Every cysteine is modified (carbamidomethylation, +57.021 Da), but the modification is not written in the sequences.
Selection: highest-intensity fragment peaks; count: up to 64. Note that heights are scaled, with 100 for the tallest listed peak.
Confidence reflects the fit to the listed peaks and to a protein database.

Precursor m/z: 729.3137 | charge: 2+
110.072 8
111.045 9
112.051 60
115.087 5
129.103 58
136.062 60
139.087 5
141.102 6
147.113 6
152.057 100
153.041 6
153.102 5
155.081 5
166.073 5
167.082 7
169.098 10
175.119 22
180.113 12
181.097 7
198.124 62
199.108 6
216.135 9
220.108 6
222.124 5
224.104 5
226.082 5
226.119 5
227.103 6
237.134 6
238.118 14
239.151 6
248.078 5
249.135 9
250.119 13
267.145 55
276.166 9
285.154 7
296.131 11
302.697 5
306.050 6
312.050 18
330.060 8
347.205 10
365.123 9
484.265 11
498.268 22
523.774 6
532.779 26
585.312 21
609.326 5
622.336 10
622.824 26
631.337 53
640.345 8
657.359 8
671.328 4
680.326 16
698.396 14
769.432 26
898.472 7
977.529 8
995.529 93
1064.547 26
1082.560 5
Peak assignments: y1 175.119 | y2 276.166 | y3 347.205 | y4 484.265 | y5 585.312 | y6 698.396 | y7 769.432 | y8 898.472 | y9 995.529 | y9²⁺ 498.268 | y10-H3PO4 1064.547 | y10-H3PO4²⁺ 532.779 | b2-H3PO4 198.124 | b3-H3PO4 365.123 | parent-H3PO4²⁺ 680.326 | immonium H 110.072
Putative peptide: S[+79.9663]KS[+79.9663]PEALTHATR, probability 0.99
Chemical formula: C54H94N18O25P2; Precursor mass error: +1.1 ppm; Bond coverage: 9 of 11; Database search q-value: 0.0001; Protein match: AAA+ ATPase domain-containing protein (NCU06484, Q7RYJ0); Neutral mass: 1456.613 Da; Residues the ladder does not order: S1-S3

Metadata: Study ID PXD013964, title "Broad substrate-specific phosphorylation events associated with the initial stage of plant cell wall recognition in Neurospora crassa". The sample originates from Neurospora crassa. enzyme=trypsin. Measured on Q Exactive.